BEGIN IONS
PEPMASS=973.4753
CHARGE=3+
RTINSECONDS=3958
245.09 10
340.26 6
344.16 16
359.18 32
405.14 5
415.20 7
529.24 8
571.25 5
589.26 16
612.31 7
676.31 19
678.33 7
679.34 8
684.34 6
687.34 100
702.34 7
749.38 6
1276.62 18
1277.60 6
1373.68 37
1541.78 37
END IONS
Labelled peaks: 749.38 [y6]; 1276.62 [y11]; 1373.68 [y12]; 687.34 [y12++]; 1541.78 [y14]; 405.14 [b4]; 589.26 [b6]; 702.34 [b7]; 359.18 [y2-H2O]; 678.33 [y12-H2O++]; 571.25 [b6-H2O]; 684.34 [b7-H2O]; 245.09 [internal PM[Oxidation]]; 344.16 [internal PM[Oxidation]V]; 415.20 [internal PM[Oxidation]VA]; 529.24 [internal PM[Oxidation]VAN]; 676.31 [internal PM[Oxidation]VANF]
Suggested sequence: GMDTLALPM[Oxidation]VANFPAPPTEEASTAIW[Oxidation]R [0.30]

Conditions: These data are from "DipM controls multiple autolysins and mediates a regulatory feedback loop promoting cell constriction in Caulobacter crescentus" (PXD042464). The sample was sourced from Caulobacter vibrioides. Recorded for this sample: strain: NA1000 derivative; material: cells; extract: anti-FLAG co-immunoprecipitation after formaldehyde crosslinking. Proteins were proteolysed with trypsin. Note that the data were acquired on Q Exactive Plus with HCD fragmentation.